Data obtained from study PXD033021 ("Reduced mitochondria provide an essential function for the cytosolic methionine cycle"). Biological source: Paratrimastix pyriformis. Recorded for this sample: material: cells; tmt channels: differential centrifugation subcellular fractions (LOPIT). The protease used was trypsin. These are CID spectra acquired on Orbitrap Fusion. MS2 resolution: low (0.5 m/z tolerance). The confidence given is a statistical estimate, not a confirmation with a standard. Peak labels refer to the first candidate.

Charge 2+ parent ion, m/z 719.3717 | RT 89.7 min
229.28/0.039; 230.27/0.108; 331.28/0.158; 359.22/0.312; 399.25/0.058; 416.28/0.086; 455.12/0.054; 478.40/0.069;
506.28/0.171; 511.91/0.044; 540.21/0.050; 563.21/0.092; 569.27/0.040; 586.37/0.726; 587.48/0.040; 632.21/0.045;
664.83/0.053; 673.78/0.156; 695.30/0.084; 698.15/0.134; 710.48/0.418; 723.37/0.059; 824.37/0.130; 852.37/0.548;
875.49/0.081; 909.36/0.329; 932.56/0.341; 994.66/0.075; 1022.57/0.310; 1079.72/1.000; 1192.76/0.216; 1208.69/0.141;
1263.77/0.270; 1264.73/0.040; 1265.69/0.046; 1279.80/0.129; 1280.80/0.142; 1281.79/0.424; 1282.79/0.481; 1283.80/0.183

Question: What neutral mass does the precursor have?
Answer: Computed: 1436.729 Da. Method: (m/z − 1.00728) × 2.

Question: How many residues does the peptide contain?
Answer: 11 residues long.

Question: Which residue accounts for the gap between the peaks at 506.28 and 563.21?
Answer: The step is 56.93; glycine (G) has residue mass 57.02 and matches it.

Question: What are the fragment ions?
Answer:
416.28  y4
586.37  y6 +GI
875.49  y8 +C(cam)E
932.56  y9 +G
1079.72  y10 +F
540.21  y10^2+
506.28  b2 +(tmt)-EF
563.21  b3 +G
723.37  b4 +C(cam)
852.37  b5 +E
909.36  b6 +G
1022.57  b7 +I
1192.76  b9 +GL
1263.77  b10 +A
229.28  y2-17
399.25  y4-17
569.27  y6-17
331.28  a1
478.40  a2
695.30  a4
824.37  a5
994.66  a7
359.22  y3 or b1
710.48  precursor-18^2+
587.48  y6 iso1
1264.73  b10 iso1

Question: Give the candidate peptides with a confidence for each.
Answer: (tmt)-EFGC(cam)EGIGLAR
Match confidence: secure

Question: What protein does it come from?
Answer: pyruvate, phosphate dikinase (PAPYR_9710, A0ABQ8UCJ7), residues 600 to 610.

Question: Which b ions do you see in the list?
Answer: b2, b3, b4, b5, b6, b7, b9 and b10.

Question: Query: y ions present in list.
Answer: y4, y6, y8, y9 and y10.